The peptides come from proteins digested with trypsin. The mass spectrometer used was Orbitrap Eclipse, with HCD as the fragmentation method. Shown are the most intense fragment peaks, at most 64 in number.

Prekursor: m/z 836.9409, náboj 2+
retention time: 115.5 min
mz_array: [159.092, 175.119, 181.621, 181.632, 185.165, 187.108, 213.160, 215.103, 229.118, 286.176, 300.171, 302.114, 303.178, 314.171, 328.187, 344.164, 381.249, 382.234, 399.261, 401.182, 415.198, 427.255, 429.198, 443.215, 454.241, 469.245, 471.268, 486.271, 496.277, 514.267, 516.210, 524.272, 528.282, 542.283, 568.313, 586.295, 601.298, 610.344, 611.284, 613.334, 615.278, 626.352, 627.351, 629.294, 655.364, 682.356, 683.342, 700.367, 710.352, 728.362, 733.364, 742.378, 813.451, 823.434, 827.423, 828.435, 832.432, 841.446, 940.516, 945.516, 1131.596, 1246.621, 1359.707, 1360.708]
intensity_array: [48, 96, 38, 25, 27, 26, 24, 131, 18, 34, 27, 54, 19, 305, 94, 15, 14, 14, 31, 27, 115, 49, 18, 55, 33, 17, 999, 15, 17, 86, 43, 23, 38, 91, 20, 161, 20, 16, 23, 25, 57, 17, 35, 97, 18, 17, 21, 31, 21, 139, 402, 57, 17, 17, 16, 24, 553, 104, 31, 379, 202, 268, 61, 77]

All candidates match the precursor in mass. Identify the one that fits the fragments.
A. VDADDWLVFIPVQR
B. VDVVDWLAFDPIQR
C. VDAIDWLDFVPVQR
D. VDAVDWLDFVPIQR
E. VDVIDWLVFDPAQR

E, which is VDVIDWLVFDPAQR.

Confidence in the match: 99%
Fragment matches: y4 471.27; y7 832.43; y6 733.36; y8 945.52; b3 314.17; y10 1246.62; y9 1131.60; y5 586.30; b6 728.36; b2 215.10; internal IDW 415.20; b7 841.45; y1 175.12; internal DVI 328.19; b5 542.28; internal VIDW 514.27; y11 13C 1360.71; y11 1359.71; internal DVID 443.22; internal DW 302.11; b4 427.26; imm. W 159.09; internal IDWL 528.28; a3 286.18; y4-NH3 454.24; a4 399.26; a6 700.37; b8 940.52; internal WL 300.17; internal VI-CO 185.17; a2 187.11; internal VI 213.16; b5-H2O 524.27; b6-H2O 710.35; y2 303.18; internal ID 229.12; a7 813.45; b7-H2O 823.43